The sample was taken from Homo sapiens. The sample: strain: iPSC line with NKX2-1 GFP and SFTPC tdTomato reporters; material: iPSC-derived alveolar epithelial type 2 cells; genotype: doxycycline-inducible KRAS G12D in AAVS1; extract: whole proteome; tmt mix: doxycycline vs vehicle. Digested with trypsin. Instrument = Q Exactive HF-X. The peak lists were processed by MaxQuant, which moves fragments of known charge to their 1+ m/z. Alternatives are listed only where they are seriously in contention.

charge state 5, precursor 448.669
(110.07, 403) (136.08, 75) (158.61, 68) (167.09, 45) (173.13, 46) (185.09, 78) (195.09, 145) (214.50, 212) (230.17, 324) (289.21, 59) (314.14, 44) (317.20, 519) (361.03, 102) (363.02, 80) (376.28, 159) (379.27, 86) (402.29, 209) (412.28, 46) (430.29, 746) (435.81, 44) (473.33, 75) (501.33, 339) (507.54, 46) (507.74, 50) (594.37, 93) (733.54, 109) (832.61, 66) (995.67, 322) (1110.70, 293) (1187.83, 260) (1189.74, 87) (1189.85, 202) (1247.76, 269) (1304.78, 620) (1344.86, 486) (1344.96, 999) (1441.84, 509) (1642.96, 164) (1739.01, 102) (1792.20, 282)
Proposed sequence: (+229.16)-SLAPSIHGHDYVK(+229.16)K(+229.16), 99%
Modifications: a TMT 6/10/11-plex tag on the N-terminus, a TMT 6/10/11-plex tag on K13 and a TMT 6/10/11-plex tag on K14; Molecular formula: C94[13C]12H170N23[15N]3O26; Theoretical neutral mass: 2238.3093 Da; Explained intensity: 62%; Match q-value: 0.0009; Protein match: DNA replication licensing factor MCM3 (MCM3, P25205); Position in protein: 302-315
Marked peaks: b2 = 430.29, y7 = 1304.78, b1 = 317.20, y8 = 1441.84, immonium H = 110.07, b3 = 501.33, intact tag = 230.17, y4 = 995.67, y5 = 1110.70, y6 = 1247.76, a2 = 402.29, y1 = 376.28, HG internal = 195.09, y2 = 733.54, y11 = 1739.01, PS internal = 185.09, immonium Y = 136.08, a3 = 473.33, y3 = 832.61, a1 = 289.21, b2-H2O = 412.28, HG-CO internal = 167.09